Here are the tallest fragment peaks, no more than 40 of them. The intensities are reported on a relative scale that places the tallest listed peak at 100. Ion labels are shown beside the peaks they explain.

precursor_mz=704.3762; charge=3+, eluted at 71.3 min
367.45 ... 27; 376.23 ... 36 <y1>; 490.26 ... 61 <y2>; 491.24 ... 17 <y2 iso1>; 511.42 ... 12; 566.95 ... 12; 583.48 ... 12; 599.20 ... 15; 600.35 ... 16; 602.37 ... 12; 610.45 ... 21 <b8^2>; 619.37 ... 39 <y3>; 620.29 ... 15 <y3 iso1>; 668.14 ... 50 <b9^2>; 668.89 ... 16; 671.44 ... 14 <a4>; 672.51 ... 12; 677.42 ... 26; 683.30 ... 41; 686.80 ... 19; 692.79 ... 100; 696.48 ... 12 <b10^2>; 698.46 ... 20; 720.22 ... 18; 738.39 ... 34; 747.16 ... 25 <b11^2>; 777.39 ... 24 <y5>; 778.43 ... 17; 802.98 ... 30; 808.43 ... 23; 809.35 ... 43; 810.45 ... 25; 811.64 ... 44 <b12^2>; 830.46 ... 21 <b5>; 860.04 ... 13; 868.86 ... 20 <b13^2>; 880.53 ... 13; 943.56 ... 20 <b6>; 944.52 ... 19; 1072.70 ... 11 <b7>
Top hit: IDK(+229.16)LMIEM(+15.99)DGTENK(+229.16)
Estimated confidence: confident
PTMs: a TMT 6/10/11-plex tag on K3, oxidation on M8 and a TMT 6/10/11-plex tag on K14 | Formula: C84[13C]8H157N19[15N]2O30S2 | Theoretical neutral mass: 2110.1056 Da | Explained intensity: 43% | Bonds covered: 9 of 13 | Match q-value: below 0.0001 | Source protein: Alpha-enolase (ENO1, P06733) | Location: 90-103 | Measured neutral mass: 2110.107 Da

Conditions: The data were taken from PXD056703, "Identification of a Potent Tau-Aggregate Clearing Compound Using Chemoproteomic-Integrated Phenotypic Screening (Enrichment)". The sample material stems from Homo sapiens. Conditions of this sample: strain: SH-SY5Y; material: cell lysate; extract: streptavidin enrichment of probe-labelled proteins. Cleaved with trypsin. Data were collected with CID fragmentation on Orbitrap Fusion Lumos. Low-resolution MS/MS; allow 0.5 m/z on fragment masses.